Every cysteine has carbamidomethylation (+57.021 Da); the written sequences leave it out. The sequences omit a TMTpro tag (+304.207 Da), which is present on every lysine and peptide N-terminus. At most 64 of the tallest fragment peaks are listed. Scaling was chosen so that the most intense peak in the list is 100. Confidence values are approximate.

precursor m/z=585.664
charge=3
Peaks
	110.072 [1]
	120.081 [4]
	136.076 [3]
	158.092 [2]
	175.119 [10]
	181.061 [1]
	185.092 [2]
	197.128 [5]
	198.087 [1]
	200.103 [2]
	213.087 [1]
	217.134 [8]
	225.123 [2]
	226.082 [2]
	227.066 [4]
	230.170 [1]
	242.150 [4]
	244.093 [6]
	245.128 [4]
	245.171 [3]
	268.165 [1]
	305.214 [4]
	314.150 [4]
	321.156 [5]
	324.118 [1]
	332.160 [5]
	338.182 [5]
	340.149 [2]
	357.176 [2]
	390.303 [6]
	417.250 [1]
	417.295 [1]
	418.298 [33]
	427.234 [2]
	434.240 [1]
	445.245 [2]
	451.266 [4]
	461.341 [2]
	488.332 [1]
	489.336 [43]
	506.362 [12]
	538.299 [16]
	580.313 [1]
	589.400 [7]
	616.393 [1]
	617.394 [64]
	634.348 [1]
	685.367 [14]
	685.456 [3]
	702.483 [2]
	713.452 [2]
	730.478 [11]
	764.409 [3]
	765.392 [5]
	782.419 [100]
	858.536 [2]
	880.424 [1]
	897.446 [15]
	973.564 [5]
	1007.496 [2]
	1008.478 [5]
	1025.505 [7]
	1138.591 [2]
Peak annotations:
175.119 y1 +R
338.182 y2 +Y
451.266 y3 +L
538.299 y4 +S
685.367 y5 +F
782.419 y6 +P
897.446 y7 +D
1025.505 y8 +Q
1138.591 y9 +L
418.298 b1 +L
489.336 b2 +A
617.394 b3 +Q
730.478 b4 +L
858.536 b5 +Q
973.564 b6 +D
158.092 y1-NH3
321.156 y2-NH3
434.240 y3-NH3
764.409 y6-H2O
765.392 y6-NH3
880.424 y7-NH3
1007.496 y8-H2O
1008.478 y8-NH3
713.452 b4-NH3
390.303 a1
461.341 a2
589.400 a3
702.483 a4
185.092 internal-DP-CO
200.103 internal-AQ
213.087 internal-DP
217.134 internal-PF-CO
242.150 internal-QL
244.093 internal-QD
245.128 internal-PF
314.150 internal-PFS-H2O
332.160 internal-PFS
357.176 internal-LQD
445.245 internal-PFSL
120.081 Imm-F
136.076 Imm-Y
305.214 cleaved tag
Peptide call: LAQLQDPFSLYR
Match confidence: 99%
PTMs: only the fixed ones; Molecular formula: C75[13C]7H128N18[15N]2O22; Bond coverage: 11 of 11; Protein: Succinate dehydrogenase [ubiquinone] iron-sulfur subunit, mitochondrial (SDHB, A0A9F2R9W7); Organism: Python bivittatus; Observed mass: 1753.970 Da

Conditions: Sample: Python bivittatus. Protein cleavage by trypsin. The experiment used Q Exactive HF-X as its mass spectrometer. Peaks come from MaxQuant's processed lists, in which most multiply charged fragments are given as 1+.